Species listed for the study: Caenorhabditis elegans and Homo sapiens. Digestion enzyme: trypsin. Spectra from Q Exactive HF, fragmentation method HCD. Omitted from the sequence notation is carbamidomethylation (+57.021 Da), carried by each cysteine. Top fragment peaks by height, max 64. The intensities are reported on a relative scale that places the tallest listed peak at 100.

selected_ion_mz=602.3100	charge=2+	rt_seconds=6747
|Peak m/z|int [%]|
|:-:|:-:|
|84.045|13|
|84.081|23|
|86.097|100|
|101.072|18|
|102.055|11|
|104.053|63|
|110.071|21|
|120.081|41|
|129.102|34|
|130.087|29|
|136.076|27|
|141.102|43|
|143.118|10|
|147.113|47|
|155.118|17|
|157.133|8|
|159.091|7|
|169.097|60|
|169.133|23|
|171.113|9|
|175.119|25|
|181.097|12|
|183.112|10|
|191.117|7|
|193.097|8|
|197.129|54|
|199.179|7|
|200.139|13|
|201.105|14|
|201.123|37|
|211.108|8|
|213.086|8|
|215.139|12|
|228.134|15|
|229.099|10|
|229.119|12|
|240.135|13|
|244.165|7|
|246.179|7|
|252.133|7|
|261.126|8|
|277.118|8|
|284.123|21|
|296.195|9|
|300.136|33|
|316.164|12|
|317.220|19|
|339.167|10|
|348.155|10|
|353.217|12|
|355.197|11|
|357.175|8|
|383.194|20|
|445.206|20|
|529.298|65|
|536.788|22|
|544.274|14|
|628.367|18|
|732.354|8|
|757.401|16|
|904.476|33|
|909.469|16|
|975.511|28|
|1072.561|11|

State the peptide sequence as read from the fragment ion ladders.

Precursor neutral mass is 1202.605 Da (m/z 602.3100, charge state 2+).

Reading from the C-terminal end, the y series starts at water plus a proton (19.018):
y1 147.113: +128.095 = K
y2 246.179: +99.066 = V
y3 317.220: +71.041 = A
y5 529.298: +212.078 = a gap consistent with D + P
y6 628.367: +99.069 = V
y7 757.401: +129.034 = E
y8 904.476: +147.075 = F
y9 975.511: +71.035 = A
y10 1072.561: +97.050 = P
Between the last y ion and the whole peptide (MH+): 131.05 = M

The b series goes from the N-terminus, and its starting value is a proton (1.007):
b2 229.099: +228.092 = a gap consistent with D + L/I, or E + V, or M + P, or N + N
b3 300.136: +71.037 = A

Reading, N- to C-terminus: MPAFEV[gap 212.078]AVK (unresolved stretches are given as masses).

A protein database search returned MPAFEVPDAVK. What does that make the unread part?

PD accounts for the 212.078 gap (calc. 212.080).
The whole peptide comes to 1202.601 Da, against 1202.605 measured.

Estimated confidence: 99%
Fragment annotation:
147.113  y1
246.179  y2
317.220  y3
529.298  y5
628.367  y6
757.401  y7
904.476  y8
975.511  y9
1072.561  y10
536.788  y10²⁺
229.099  b2
300.136  b3
129.102  y1-H2O
130.087  y1-NH3
201.105  a2
284.123  internal-PDA
316.164  internal-PAF
348.155  internal-AFE
383.194  internal-VPDA
445.206  internal-PAFE
544.274  internal-PAFEV
84.045  imm E-H2O
84.081  imm K-NH3
102.055  imm E
104.053  imm M
120.081  imm F